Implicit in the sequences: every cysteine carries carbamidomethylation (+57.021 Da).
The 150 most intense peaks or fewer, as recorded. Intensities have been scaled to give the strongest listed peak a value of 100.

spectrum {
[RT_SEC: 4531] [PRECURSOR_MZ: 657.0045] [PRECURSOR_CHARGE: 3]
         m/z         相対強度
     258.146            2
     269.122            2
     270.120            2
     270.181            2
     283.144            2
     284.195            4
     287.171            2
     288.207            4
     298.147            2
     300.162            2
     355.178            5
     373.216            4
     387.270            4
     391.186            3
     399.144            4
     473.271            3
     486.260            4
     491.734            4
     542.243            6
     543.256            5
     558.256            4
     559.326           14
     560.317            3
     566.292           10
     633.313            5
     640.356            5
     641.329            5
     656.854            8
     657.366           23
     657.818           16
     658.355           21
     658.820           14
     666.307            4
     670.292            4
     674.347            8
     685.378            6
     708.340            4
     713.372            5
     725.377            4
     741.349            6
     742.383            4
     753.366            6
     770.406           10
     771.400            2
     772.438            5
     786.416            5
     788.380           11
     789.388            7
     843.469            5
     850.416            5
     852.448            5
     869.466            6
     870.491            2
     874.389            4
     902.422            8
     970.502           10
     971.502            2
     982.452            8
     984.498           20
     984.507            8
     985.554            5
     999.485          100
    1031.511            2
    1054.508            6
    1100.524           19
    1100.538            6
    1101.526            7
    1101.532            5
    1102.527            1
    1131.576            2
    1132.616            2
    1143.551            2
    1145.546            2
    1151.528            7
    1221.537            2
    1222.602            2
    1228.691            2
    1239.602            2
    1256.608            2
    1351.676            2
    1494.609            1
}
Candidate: AIVNSDLGVTPNNDGDVIR - high, 99%
Modifications: none; Formula: C82H137N25O31; Monoisotopic mass: 1967.9912 Da; Precursor error: +0.2 ppm; Share of listed intensity explained: 44%; Backbone bonds with an ion: 11 of 18; Measured neutral mass: 1967.992 Da
Fragment matches: 288.207 [y2+]; 387.270 [y3+]; 559.326 [y5+]; 674.347 [y6+]; 788.380 [y7+]; 902.422 [y8+]; 999.485 [y9+]; 1100.538 [y10+]; 1256.608 [y12+]; 284.195 [b3+]; 713.372 [b7+]; 770.406 [b8+]; 869.466 [b9+]; 970.502 [b10+]; 982.452 [y9-NH3+]; 491.734 [y9-NH3++]; 1239.602 [y12-NH3+]; 1351.676 [y13-H2O+]; 753.366 [b8-NH3+]; 852.448 [b9-NH3+]; 258.146 [internal GVT]; 270.181 [internal LGV]; 789.388 [y7+ 13C]; 971.502 [b10+ 13C]; 1101.532 [y10+ 13C]; 1102.527 [y10+ 13C2]

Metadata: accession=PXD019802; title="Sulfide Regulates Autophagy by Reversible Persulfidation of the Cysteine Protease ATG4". The sample under study is from Arabidopsis thaliana. Sample details: genotype: wild type; material: leaf; treatment: abscisic acid; time: 3 h; medium: soil; extract: persulfidated proteins (tag-switch, streptavidin enrichment). The protease here was trypsin. Instrument | TripleTOF 5600.